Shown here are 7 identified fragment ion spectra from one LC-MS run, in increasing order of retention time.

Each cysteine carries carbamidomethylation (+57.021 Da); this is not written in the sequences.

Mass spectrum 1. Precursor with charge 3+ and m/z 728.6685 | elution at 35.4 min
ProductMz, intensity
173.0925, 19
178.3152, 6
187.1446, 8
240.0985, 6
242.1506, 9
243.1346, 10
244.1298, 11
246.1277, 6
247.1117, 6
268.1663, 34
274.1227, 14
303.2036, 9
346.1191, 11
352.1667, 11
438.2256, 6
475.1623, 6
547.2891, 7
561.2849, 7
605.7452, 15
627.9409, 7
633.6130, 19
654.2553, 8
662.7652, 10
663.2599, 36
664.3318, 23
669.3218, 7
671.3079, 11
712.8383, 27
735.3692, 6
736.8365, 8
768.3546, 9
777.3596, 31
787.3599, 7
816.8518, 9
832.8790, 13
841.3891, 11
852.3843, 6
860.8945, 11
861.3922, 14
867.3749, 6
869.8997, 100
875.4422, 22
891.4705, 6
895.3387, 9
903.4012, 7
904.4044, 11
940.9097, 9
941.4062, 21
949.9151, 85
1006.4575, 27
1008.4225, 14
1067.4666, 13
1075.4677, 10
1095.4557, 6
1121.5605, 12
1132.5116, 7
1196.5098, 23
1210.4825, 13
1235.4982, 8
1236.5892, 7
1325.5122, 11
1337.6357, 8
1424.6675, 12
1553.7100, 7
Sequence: ATLCGQESTDTERAPGKDTF
Estimated confidence: high
Mass error: +1.6 ppm | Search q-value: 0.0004 | Protein: Mannan-binding lectin serine protease 2 (MASP2, O00187)
Marked peaks:
| m/z | ion |
|---|---|
| 173.09 | b(2) |
| 244.13 | int. KD |
| 246.13 | int. LC-CO |
| 268.17 | b(3)-H2O |
| 274.12 | int. LC |
| 346.12 | int. CGQ |
| 475.16 | int. CGQE |
| 561.28 | y(10)²⁺ |
| 633.61 | y(17)³⁺ |
| 664.33 | y(6) |
| 669.32 | y(12)²⁺ |
| 671.31 | y(18)³⁺ |
| 712.84 | y(13)²⁺ |
| 735.37 | y(7) |
| 768.35 | y(14)-H2O²⁺ |
| 777.36 | y(14)²⁺ |
| 832.88 | y(15)-NH3²⁺ |
| 841.39 | y(15)²⁺ |
| 860.89 | y(16)-H2O²⁺ |
| 861.39 | y(16)-NH3²⁺ |
| 869.90 | y(16)²⁺ |
| 891.47 | y(8) |
| 940.91 | y(17)-H2O²⁺ |
| 941.41 | y(17)-NH3²⁺ |
| 949.92 | y(17)²⁺ |
| 1006.46 | y(18)²⁺ |
| 1121.56 | y(10) |
| 1236.59 | y(11) |
| 1337.64 | y(12) |
| 1424.67 | y(13) |
| 1553.71 | y(14) |

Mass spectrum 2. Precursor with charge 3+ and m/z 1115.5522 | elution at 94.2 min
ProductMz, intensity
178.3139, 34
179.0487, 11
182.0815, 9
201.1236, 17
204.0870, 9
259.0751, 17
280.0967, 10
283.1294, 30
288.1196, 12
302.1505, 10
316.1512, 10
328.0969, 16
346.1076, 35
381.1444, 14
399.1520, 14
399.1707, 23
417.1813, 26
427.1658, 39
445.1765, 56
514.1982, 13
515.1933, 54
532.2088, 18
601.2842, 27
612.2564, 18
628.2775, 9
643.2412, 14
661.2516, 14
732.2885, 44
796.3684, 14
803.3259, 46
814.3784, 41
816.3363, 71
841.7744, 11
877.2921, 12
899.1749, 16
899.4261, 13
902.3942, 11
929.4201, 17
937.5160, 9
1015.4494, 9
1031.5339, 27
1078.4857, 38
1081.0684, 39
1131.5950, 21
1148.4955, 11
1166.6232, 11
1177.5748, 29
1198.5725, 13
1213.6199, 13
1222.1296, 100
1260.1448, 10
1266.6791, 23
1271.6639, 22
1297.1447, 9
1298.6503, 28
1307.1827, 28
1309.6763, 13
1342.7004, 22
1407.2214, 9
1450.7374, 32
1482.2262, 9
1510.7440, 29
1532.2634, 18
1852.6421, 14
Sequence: (pyro)-QM(ox)SVSEAAVPGEEVGRVKAKDPDIGENGLVTY
Estimated confidence: fairly high
Mass error: +3.2 ppm | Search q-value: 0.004 | Protein: Cadherin-11 (CDH11, P55287)
Marked peaks:
| m/z | ion |
|---|---|
| 182.08 | y(1) |
| 201.12 | int. VT |
| 259.08 | b(2) |
| 283.13 | y(2) |
| 288.12 | int. SEA |
| 316.15 | int. VSE |
| 328.10 | b(3)-H2O |
| 346.11 | b(3) |
| 417.18 | a(4) |
| 427.17 | b(4)-H2O |
| 445.18 | b(4) |
| 514.20 | b(5)-H2O |
| 532.21 | b(5) |
| 643.24 | b(6)-H2O |
| 661.25 | b(6) |
| 732.29 | b(7) |
| 803.33 | b(8) |
| 902.39 | b(9) |
| 1177.57 | y(11) |
| 1213.62 | y(23)-NH3²⁺ |
| 1222.13 | y(23)²⁺ |
| 1271.66 | y(24)²⁺ |
| 1307.18 | y(25)²⁺ |
| 1342.70 | y(26)²⁺ |
| 1407.22 | y(27)²⁺ |
| 1450.74 | y(28)²⁺ |
| 1482.23 | b(29)²⁺ |

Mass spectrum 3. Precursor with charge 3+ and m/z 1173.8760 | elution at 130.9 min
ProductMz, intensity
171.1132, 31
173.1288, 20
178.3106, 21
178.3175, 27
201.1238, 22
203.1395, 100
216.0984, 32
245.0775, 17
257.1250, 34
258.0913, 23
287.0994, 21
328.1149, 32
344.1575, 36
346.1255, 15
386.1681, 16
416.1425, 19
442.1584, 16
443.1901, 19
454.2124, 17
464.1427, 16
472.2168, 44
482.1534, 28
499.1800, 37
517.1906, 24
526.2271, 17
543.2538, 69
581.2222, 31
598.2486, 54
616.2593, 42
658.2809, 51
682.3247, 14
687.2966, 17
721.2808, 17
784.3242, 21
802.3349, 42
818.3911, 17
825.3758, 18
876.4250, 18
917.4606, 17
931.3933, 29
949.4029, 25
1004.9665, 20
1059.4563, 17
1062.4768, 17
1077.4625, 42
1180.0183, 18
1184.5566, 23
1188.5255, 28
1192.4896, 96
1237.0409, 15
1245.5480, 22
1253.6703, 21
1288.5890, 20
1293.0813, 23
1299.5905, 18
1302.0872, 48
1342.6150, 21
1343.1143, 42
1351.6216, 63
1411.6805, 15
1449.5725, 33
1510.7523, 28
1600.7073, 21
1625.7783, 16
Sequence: SQQQADGSFQDPCPVLDRSMQGGLVGNDETVAL
Estimated confidence: fairly high
Mass error: +0.6 ppm | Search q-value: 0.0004 | Protein: Complement C4-A (C4A, P0C0L4)
Marked peaks:
| m/z | ion |
|---|---|
| 171.11 | int. GL |
| 173.13 | int. TV-CO |
| 201.12 | int. TV |
| 203.14 | y(2) |
| 216.10 | b(2) |
| 245.08 | int. DE |
| 257.13 | int. QQ |
| 258.09 | int. PC |
| 287.10 | int. GND |
| 328.11 | int. DET-H2O |
| 344.16 | b(3) |
| 346.13 | int. DET |
| 386.17 | int. VGND |
| 416.14 | int. GNDE |
| 443.19 | int. QQAD |
| 454.21 | int. PCPV |
| 472.22 | b(4) |
| 526.23 | b(5)-NH3 |
| 543.25 | b(5) |
| 658.28 | b(6) |
| 682.32 | int. PCPVLD |
| 784.32 | b(8)-H2O |
| 802.33 | b(8) |
| 818.39 | y(8) |
| 917.46 | y(9) |
| 931.39 | b(9)-H2O |
| 949.40 | b(9) |
| 1059.46 | b(10)-H2O |
| 1077.46 | b(10) |
| 1180.02 | b(21)-NH3²⁺ |
| 1188.53 | b(21)²⁺ |
| 1192.49 | b(11) |
| 1237.04 | b(23)-NH3²⁺ |
| 1245.55 | b(23)²⁺ |
| 1293.08 | b(24)-H2O²⁺ |
| 1302.09 | b(24)²⁺ |
| 1342.62 | b(25)-H2O²⁺ |
| 1343.11 | b(25)-NH3²⁺ |
| 1351.62 | b(25)²⁺ |
| 1449.57 | b(13) |
| 1600.71 | b(30)-H2O²⁺ |

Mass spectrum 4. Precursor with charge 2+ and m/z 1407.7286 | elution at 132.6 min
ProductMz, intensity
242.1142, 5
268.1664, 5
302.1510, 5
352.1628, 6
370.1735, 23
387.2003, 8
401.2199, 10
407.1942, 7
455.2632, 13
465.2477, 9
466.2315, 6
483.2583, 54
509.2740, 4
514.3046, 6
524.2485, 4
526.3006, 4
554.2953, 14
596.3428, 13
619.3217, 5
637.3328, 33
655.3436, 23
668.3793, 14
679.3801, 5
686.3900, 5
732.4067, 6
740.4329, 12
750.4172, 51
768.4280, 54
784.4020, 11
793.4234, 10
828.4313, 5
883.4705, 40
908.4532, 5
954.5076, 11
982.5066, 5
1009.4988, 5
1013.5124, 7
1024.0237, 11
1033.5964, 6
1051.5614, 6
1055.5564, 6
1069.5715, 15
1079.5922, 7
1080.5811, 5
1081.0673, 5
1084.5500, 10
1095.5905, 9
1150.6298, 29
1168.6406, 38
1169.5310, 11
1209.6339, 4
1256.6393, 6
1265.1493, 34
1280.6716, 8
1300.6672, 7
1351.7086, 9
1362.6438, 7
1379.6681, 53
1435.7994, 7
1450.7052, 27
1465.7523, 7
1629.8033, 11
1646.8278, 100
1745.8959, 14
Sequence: LTAPGSQLPGFVPVAPICTDKINAANY
Estimated confidence: fairly high
Mass error: +0.2 ppm | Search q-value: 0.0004 | Protein: Putative protein-lysine deacylase ABHD14B (ABHD14B, Q96IU4)
Marked peaks:
| m/z | ion |
|---|---|
| 242.11 | int. PGS |
| 268.17 | b(3)-H2O |
| 302.15 | int. PGF |
| 370.17 | int. PGSQ |
| 401.22 | int. PGFV |
| 483.26 | int. PGSQL |
| 509.27 | b(6)-H2O |
| 637.33 | b(7)-H2O |
| 655.34 | b(7) |
| 740.43 | a(8) |
| 750.42 | b(8)-H2O |
| 768.43 | b(8) |
| 793.42 | y(7) |
| 908.45 | y(8) |
| 1009.50 | y(9) |
| 1024.02 | y(19)²⁺ |
| 1051.56 | b(11)-H2O |
| 1069.57 | b(11) |
| 1150.63 | b(12)-H2O |
| 1168.64 | b(12) |
| 1169.53 | y(10) |
| 1256.64 | y(24)-NH3²⁺ |
| 1265.15 | y(24)²⁺ |
| 1300.67 | y(25)²⁺ |
| 1362.64 | y(12)-NH3 |
| 1379.67 | y(12) |
| 1435.80 | b(15) |
| 1450.71 | y(13) |
| 1629.80 | y(15)-NH3 |
| 1646.83 | y(15) |
| 1745.90 | y(16) |

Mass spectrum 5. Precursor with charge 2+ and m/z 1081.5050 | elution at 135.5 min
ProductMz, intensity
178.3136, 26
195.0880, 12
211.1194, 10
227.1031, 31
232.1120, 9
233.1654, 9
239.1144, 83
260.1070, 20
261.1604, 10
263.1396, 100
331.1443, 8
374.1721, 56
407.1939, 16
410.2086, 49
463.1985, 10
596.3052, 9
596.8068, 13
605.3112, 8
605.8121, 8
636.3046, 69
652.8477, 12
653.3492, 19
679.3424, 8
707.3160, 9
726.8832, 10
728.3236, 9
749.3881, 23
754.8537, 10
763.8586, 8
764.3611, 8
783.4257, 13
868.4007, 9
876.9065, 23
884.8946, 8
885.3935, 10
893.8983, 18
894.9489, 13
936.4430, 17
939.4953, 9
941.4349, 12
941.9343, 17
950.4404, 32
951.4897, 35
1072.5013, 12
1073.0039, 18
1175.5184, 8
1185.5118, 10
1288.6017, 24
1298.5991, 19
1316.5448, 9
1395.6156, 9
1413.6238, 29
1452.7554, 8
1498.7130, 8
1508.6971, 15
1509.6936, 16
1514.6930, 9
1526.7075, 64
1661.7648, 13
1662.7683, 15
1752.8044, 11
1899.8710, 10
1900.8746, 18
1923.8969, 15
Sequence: HTPDCNKQGFIDLPEFPF
Estimated confidence: fairly high
Mass error: +0.7 ppm | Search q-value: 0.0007 | Protein: Betaine--homocysteine S-methyltransferase 1 (BHMT, Q93088)
Marked peaks:
| m/z | ion |
|---|---|
| 211.12 | a(2) |
| 227.10 | int. PE |
| 233.17 | int. FI-CO |
| 239.11 | b(2) |
| 261.16 | int. FI |
| 263.14 | y(2) |
| 374.17 | int. PEF |
| 410.21 | y(3) |
| 636.30 | y(5) |
| 707.32 | b(12)²⁺ |
| 749.39 | y(6) |
| 754.85 | b(13)-H2O²⁺ |
| 763.86 | b(13)²⁺ |
| 764.36 | b(13)²⁺ 13C |
| 868.40 | b(15)-NH3²⁺ |
| 876.91 | b(15)²⁺ |
| 941.43 | b(16)-H2O²⁺ |
| 941.93 | b(16)-NH3²⁺ |
| 950.44 | b(16)²⁺ |
| 1072.50 | precursor-H2O²⁺ |
| 1073.00 | precursor-H2O²⁺ 13C |
| 1185.51 | b(10) |
| 1298.60 | b(11) |
| 1395.62 | b(12)-H2O |
| 1413.62 | b(12) |
| 1498.71 | a(13) |
| 1508.70 | b(13)-H2O |
| 1509.69 | b(13)-NH3 |
| 1526.71 | b(13) |
| 1752.80 | b(15) |
| 1899.87 | b(16) |
| 1900.87 | b(16) 13C |
| 1923.90 | y(16) |

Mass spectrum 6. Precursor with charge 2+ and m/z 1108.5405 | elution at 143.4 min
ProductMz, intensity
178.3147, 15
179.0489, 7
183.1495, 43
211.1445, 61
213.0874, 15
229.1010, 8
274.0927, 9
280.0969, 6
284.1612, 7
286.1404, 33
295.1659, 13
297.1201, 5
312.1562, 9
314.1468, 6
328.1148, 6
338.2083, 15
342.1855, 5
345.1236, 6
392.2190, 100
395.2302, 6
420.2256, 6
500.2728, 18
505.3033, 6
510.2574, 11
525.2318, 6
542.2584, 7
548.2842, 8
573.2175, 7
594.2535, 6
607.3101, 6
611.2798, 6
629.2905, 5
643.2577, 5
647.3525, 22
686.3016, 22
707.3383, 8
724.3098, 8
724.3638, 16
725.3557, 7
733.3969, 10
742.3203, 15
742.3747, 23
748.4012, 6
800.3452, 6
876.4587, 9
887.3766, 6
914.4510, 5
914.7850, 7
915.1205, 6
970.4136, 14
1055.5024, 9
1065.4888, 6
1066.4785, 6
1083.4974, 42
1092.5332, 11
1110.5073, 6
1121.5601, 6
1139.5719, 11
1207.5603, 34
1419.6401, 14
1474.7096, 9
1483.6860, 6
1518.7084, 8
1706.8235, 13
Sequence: QGQLDSIPVSNPSCPMIPLY
Estimated confidence: fairly high
Mass error: +0.5 ppm | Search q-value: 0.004 | Protein: Carboxypeptidase M (CPM, P14384)
Marked peaks:
| m/z | ion |
|---|---|
| 284.16 | int. PVS |
| 295.17 | y(2) |
| 297.12 | b(3)-NH3 |
| 314.15 | b(3) |
| 342.19 | int. PMI |
| 345.12 | int. PSC |
| 392.22 | y(3) |
| 505.30 | y(4) |
| 525.23 | b(5)-NH3 |
| 542.26 | b(5) |
| 573.22 | int. PSCPM |
| 611.28 | b(6)-H2O |
| 629.29 | b(6) |
| 686.30 | int. PSCPMI |
| 724.36 | b(7)-H2O |
| 733.40 | y(6) |
| 742.37 | b(7) |
| 1121.56 | b(11)-H2O |
| 1139.57 | b(11) |
| 1474.71 | y(13) |
| 1483.69 | b(14) |

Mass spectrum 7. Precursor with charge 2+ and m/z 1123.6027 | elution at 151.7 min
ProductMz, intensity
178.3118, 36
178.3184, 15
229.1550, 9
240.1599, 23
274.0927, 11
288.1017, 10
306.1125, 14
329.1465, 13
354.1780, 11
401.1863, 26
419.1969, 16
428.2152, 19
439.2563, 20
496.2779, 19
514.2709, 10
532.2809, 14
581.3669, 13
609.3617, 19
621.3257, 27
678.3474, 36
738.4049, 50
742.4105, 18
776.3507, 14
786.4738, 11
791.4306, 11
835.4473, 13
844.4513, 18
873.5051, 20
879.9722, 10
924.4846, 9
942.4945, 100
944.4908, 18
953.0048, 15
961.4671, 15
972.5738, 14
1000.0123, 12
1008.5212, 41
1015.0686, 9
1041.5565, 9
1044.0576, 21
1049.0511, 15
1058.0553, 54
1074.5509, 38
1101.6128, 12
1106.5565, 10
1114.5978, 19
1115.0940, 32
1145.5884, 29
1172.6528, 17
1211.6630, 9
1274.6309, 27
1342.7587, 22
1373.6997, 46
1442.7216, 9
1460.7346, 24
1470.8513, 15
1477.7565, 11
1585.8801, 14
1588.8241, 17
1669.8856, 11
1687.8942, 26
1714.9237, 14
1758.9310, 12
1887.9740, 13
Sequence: SMSLLEDKGLAEVSKVAEQVL
Estimated confidence: high
Mass error: +1.5 ppm | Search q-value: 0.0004 | Protein: Retinoid-inducible serine carboxypeptidase (SCPEP1, Q9HB40)
Marked peaks:
| m/z | ion |
|---|---|
| 288.10 | b(3)-H2O |
| 306.11 | b(3) |
| 329.15 | int. AEQ |
| 401.19 | b(4)-H2O |
| 419.20 | b(4) |
| 428.22 | int. VAEQ |
| 514.27 | b(5)-H2O |
| 532.28 | b(5) |
| 678.35 | b(13)-H2O²⁺ |
| 776.35 | b(7) |
| 786.47 | y(7) |
| 835.45 | b(16)-H2O²⁺ |
| 844.45 | b(16)²⁺ |
| 873.51 | y(8) |
| 879.97 | b(17)²⁺ |
| 944.49 | b(18)²⁺ |
| 961.47 | b(9) |
| 972.57 | y(9) |
| 1000.01 | b(19)-NH3²⁺ |
| 1008.52 | b(19)²⁺ |
| 1049.05 | b(20)-H2O²⁺ |
| 1058.06 | b(20)²⁺ |
| 1074.55 | b(10) |
| 1101.61 | y(10) |
| 1114.60 | precursor-H2O²⁺ |
| 1115.09 | precursor-NH3²⁺ |
| 1145.59 | b(11) |
| 1172.65 | y(11) |
| 1274.63 | b(12) |
| 1342.76 | y(13) |
| 1373.70 | b(13) |
| 1442.72 | b(14)-H2O |
| 1460.73 | b(14) |
| 1470.85 | y(14) |
| 1585.88 | y(15) |
| 1588.82 | b(15) |
| 1669.89 | b(16)-H2O |
| 1687.89 | b(16) |
| 1714.92 | y(16) |
| 1758.93 | b(17) |
| 1887.97 | b(18) |

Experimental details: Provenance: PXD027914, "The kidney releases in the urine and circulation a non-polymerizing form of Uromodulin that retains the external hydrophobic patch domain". The material is from Homo sapiens. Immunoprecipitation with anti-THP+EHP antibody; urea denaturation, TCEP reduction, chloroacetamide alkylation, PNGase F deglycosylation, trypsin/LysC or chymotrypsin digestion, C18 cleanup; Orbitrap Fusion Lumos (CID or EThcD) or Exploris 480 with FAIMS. Conditions of this sample: method: Orbitrap Fusion Lumos, chymotrypsin digest, EThcD. Proteins were subjected to digestion with chymotrypsin. These are HCD spectra.